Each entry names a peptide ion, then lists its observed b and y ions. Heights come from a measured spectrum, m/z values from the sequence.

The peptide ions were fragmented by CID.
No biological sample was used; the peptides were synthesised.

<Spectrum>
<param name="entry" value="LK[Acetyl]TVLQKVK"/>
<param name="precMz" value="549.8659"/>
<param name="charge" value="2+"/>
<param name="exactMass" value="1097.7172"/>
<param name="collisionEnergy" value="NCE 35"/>
<mzs>246.181 284.197 299.202 357.747 374.276 385.245 427.279 476.813 484.313 493.324 502.335 597.397 615.419 714.487 725.456 815.535 853.551 952.619 985.640</mzs>
<intensities>4 33 3 1 7 10 6 5 12 44 10 4 17 21 5 100 8 30 1</intensities>
<ion>"y2" "b2" "b5++" "y6++" "y3" "b3" "b7++" "b8++" "b4" "y8++" "y4" "b5" "y5" "y6" "b6" "y7" "b7" "b8" "y8"</ion>
</Spectrum>

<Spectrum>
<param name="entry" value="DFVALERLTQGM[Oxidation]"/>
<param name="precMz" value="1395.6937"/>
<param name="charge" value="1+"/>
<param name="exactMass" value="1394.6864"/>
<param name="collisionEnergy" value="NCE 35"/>
<mzs>546.292 675.335 721.366 831.436 944.520 963.493 1034.530 1045.568 1133.598 1173.626 1230.648 1280.667</mzs>
<intensities>3 4 12 12 4 3 4 4 4 10 28 100</intensities>
<ion>"b5" "b6" "y6" "b7" "b8" "y8" "y9" "b9" "y10" "b10" "b11" "y11"</ion>
</Spectrum>

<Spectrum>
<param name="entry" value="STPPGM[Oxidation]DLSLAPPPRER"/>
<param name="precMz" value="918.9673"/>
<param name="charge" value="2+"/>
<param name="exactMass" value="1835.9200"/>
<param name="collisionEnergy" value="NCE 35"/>
<mzs>383.193 440.214 460.263 468.275 511.791 557.315 568.333 587.249 625.846 654.368 699.364 702.276 727.875 751.421 767.390 776.401 815.360 822.458 824.927 831.911 875.451 902.392 935.542 1015.477 1022.574 1086.514 1135.658 1183.566 1250.685 1377.672 1454.742 1662.816</mzs>
<intensities>3 3 3 3 3 4 100 4 5 8 3 9 4 74 4 8 3 17 86 7 33 28 4 4 17 11 67 3 4 1 1 9</intensities>
<ion>"b4" "b5" "y3" "y8++" "y9++" "y4" "y10++" "b6" "y11++" "y5" "y12++" "b7" "y13++" "y6" "b15++" "y14++" "b8" "y7" "y15++" "b16++" "y16++" "b9" "y8" "b10" "y9" "b11" "y10" "b12" "y11" "b14" "y13" "b16"</ion>
</Spectrum>

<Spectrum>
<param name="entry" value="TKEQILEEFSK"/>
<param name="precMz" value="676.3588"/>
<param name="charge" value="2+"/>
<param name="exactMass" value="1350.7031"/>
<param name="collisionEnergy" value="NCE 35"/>
<mzs>230.150 234.145 357.213 359.193 381.213 487.251 510.256 600.335 625.835 639.298 713.419 752.383 842.462 865.467 971.504 993.525 1118.573 1122.568 1205.605</mzs>
<intensities>14 5 3 13 13 4 25 18 20 30 12 62 15 32 12 41 10 100 8</intensities>
<ion>"b2" "y2" "b6++" "b3" "y3" "b4" "y4" "b5" "y10++" "y5" "b6" "y6" "b7" "y7" "b8" "y8" "b9" "y9" "b10"</ion>
</Spectrum>

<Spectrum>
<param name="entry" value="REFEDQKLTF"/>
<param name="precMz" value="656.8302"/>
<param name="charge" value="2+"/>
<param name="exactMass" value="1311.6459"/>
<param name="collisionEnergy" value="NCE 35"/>
<mzs>267.134 286.151 339.148 376.203 380.218 433.219 440.724 467.225 508.313 523.767 562.262 574.291 578.780 636.372 677.289 751.398 805.348 933.442 1027.510 1046.526</mzs>
<intensities>13 20 3 2 2 4 2 5 18 100 21 69 4 34 82 4 42 50 2 17</intensities>
<ion>"y2" "b2" "b5++" "y6++" "y3" "b3" "y7++" "b7++" "y4" "b8++" "b4" "b9++" "y9++" "y5" "b5" "y6" "b6" "b7" "y8" "b8"</ion>
</Spectrum>

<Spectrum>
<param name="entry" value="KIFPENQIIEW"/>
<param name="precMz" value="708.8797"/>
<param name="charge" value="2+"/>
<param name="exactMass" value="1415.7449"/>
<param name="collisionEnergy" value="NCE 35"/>
<mzs>205.097 242.186 334.140 389.255 429.229 447.224 485.771 486.307 542.313 560.308 606.835 615.350 688.366 729.393 802.409 857.452 931.452 970.536 1028.505 1083.620 1175.573 1212.662</mzs>
<intensities>8 3 21 46 3 9 3 6 12 6 59 10 5 4 3 9 1 35 76 100 7 54</intensities>
<ion>"y1" "b2" "y2" "b3" "b7++" "y3" "b8++" "b4" "b9++" "y4" "b10++" "b5" "y5" "b6" "y6" "b7" "y7" "b8" "y8" "b9" "y9" "b10"</ion>
</Spectrum>

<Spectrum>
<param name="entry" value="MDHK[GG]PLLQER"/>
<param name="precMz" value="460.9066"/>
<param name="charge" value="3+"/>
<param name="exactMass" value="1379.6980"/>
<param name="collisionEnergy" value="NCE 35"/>
<mzs>175.119 216.614 247.075 273.156 304.162 313.639 329.698 362.166 378.224 384.134 418.708 432.220 475.250 499.293 539.279 545.304 567.823 603.800 625.336 626.271 658.388 723.324 755.441 836.408 949.492</mzs>
<intensities>10 2 5 10 18 8 3 8 50 10 96 100 47 20 18 72 32 10 56 23 10 2 13 6 2</intensities>
<ion>"y1" "y3++" "b2" "y4++" "y2" "b4++" "y5++" "b5++" "y6++" "b3" "b6++" "y3" "b7++" "y7++" "b8++" "y4" "y8++" "b9++" "y9++" "b4" "y5" "b5" "y6" "b6" "b7"</ion>
</Spectrum>

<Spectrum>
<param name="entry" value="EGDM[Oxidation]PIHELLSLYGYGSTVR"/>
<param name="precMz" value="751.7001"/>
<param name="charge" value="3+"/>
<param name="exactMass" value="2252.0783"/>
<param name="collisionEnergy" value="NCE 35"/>
<mzs>274.187 375.235 451.722 462.267 463.190 508.264 519.289 551.780 576.274 608.322 619.790 659.271 664.864 676.332 682.352 729.385 739.373 757.863 786.374 796.329 797.915 854.457 867.906 896.417 902.437 902.983 939.933 990.456 1015.521 1038.456 1039.991 1102.553 1151.540 1238.572 1351.656</mzs>
<intensities>2 7 4 18 5 2 41 3 8 2 17 5 3 22 31 3 100 2 21 1 2 7 26 19 59 36 11 5 6 3 4 8 5 2 3</intensities>
<ion>"y2" "y3" "y8++" "y4" "b8++" "y9++" "y5" "y10++" "b10++" "y11++" "b11++" "b6" "y12++" "b12++" "y6" "y13++" "y7" "b13++" "b14++" "b7" "y14++" "y15++" "b15++" "b16++" "y8" "y16++" "b17++" "b18++" "y9" "b9" "b19++" "y10" "b10" "b11" "b12"</ion>
</Spectrum>

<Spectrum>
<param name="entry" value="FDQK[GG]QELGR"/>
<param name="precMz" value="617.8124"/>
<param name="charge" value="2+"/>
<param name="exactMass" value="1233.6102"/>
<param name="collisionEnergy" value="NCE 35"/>
<mzs>175.119 232.140 263.103 345.224 391.161 422.735 474.267 486.765 502.246 530.757 544.278 602.326 633.299 761.358 844.464 890.400 972.522 1003.484 1060.506 1087.549</mzs>
<intensities>3 67 11 57 11 5 78 65 1 2 44 100 29 28 59 29 10 53 14 3</intensities>
<ion>"y1" "y2" "b2" "y3" "b3" "y6++" "y4" "y7++" "b7++" "b8++" "y8++" "y5" "b4" "b5" "y6" "b6" "y7" "b7" "b8" "y8"</ion>
</Spectrum>

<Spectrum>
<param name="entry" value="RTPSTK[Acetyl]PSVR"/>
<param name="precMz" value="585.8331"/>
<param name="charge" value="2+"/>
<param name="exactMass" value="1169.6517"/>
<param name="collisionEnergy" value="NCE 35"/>
<mzs>175.119 258.156 274.187 355.209 357.201 405.727 442.241 457.259 458.272 498.777 507.783 543.289 628.378 713.394 729.425 810.447 816.457 897.479 913.510 996.547 1014.558</mzs>
<intensities>15 11 4 3 2 2 9 19 32 5 6 9 8 91 11 1 11 16 100 60 74</intensities>
<ion>"y1" "b2" "y2" "b3" "b6++" "b7++" "b4" "y8++" "y4" "b9++" "y9++" "b5" "y5" "b6" "y6" "b7" "y7" "b8" "y8" "b9" "y9"</ion>
</Spectrum>